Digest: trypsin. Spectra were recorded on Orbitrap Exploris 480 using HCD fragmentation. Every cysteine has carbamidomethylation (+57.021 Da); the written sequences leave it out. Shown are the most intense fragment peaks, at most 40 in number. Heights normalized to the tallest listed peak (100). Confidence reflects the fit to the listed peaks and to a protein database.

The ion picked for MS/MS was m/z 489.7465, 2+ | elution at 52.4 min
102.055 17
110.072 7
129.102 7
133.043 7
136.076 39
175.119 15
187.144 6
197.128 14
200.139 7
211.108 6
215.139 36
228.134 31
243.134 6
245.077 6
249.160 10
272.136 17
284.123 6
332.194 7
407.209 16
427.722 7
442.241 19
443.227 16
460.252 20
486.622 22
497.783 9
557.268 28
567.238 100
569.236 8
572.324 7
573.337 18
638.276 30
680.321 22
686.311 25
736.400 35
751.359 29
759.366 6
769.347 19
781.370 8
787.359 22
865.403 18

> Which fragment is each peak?
175.119 [y1] | 567.238 [y4] | 284.123 [y4^2] | 638.276 [y5] | 751.359 [y6] | 865.403 [y7] | 228.134 [b2] | 211.108 [b2-NH3] | 200.139 [a2] | 133.043 [imm. C(cam)]

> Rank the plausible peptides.
INLATMCR
Posterior probability: 99%